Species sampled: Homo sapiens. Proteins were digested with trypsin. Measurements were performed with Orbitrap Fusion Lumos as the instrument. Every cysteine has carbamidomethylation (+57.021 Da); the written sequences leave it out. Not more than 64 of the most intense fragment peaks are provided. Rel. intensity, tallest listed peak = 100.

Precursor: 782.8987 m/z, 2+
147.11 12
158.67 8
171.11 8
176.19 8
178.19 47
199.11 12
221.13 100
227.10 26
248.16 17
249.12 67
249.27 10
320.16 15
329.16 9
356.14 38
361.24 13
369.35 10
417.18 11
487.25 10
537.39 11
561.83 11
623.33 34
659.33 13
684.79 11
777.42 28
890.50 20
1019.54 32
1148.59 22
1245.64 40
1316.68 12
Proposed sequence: TFAPEEIS[Formyl]AMVLTK
Match probability: 85%
Chemical formula: C70H113N15O23S; Monoisotopic mass: 1563.7854 Da; Explained intensity: 76%; Backbone bonds with an ion: 9 of 13; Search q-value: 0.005; Species: Homo sapiens; Neutral mass: 1563.783 Da
Annotation: y1 at 147.11, internal PE-CO at 199.11, a2 at 221.13, internal PE at 227.10, y2 at 248.16, b2 at 249.12, b3 at 320.16, internal PEE at 356.14, y3 at 361.24, internal S[Formyl]AMV at 417.18, y11^2 at 623.33, y7 at 777.42, y8 at 890.50, y9 at 1019.54, y10 at 1148.59, y11 at 1245.64, y12 at 1316.68